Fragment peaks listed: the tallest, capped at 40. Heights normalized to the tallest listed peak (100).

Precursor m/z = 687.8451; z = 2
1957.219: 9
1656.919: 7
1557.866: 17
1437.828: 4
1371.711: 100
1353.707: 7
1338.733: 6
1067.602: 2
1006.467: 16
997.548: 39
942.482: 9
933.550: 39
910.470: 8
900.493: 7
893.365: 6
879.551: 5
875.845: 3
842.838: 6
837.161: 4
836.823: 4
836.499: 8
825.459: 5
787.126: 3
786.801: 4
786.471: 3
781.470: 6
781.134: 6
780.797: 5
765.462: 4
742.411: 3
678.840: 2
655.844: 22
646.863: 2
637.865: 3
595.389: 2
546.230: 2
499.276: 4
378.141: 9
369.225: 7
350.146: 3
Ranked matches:
  (pyro)-QEHPASM(ox)ILPPR	0.99
PTMs: cyclisation to pyroglutamate on the N-terminus and oxidation on M7; Formula: C60H95N17O18S; Monoisotopic mass: 1373.6762 Da; Matched intensity: 41%; Cleavages seen: 5 of 11; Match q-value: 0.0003; Observed mass: 1373.676 Da; Order not fixed by the main ion series: Q1-H3, S6-M7, P10-R12
Fragment annotation:
- a3, 350.146
- y3, 369.225
- b3, 378.141
- y9^2, 499.276
- b5, 546.230
- y5, 595.389
- prec-CH4SO^2, 655.844
- prec-H2O^2, 678.840
- y7-CH4SO, 765.462
- y8-CH4SO, 836.499
- y8, 900.493
- y9-CH4SO, 933.550
- y9, 997.548
- b9, 1006.467

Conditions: The origin of the sample is Physcomitrium patens. The proteins underwent trypsin digestion. Run on LTQ Orbitrap Velos.